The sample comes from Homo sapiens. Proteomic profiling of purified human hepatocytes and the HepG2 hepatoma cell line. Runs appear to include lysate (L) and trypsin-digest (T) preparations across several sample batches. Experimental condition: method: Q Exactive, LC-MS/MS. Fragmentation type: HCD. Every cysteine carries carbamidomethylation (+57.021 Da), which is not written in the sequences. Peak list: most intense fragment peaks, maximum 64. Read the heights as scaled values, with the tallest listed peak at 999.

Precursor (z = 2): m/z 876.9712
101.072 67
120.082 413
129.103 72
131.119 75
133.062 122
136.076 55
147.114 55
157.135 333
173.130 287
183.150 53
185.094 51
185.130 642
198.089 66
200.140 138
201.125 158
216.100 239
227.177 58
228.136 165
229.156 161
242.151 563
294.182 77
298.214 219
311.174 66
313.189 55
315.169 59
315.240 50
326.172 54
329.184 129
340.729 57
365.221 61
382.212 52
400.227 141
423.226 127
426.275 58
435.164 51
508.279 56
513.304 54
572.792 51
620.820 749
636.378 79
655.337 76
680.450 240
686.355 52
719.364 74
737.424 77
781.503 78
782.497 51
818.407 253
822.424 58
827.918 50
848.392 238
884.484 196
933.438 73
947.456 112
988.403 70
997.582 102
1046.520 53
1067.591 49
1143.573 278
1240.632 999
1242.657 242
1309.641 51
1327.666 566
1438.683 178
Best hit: AIIQSPPIDYFDVFK, very strong
PTMs: none | Calculated mass: 1751.9134 Da | Precursor mass error: +8.2 ppm | Explained intensity: 66% | Bonds covered: 11 of 14 | Source protein: Damage-control phosphatase ARMT1 (ARMT1, Q9H993) | Protein's organism: Homo sapiens | Measured neutral mass: 1751.928 Da | Order taken from the database: A1-I2, Y10-F11, D12-V13
Assigned peaks: 101.07 -> immonium Q | 120.08 -> immonium F | 129.10 -> y1-H2O | 136.08 -> immonium Y | 147.11 -> y1 | 157.14 -> a2 | 185.09 -> int SP | 185.13 -> b2 | 198.09 -> int QS-H2O | 216.10 -> int QS | 227.18 -> int II | 242.15 -> int IQ | 294.18 -> y2 | 298.21 -> b3 | 311.17 -> int IQS-H2O | 326.17 -> int PID | 329.18 -> int IQS | 423.23 -> int PPID | 426.28 -> b4 | 508.28 -> y4 | 513.30 -> b5 | 620.82 -> y10^2+ | 719.36 -> y12-H2O^2+ | 818.41 -> y6 | 933.44 -> y7 | 1046.52 -> y8 | 1143.57 -> y9 | 1240.63 -> y10 | 1309.64 -> y11-H2O | 1327.67 -> y11 | 1438.68 -> y12-NH3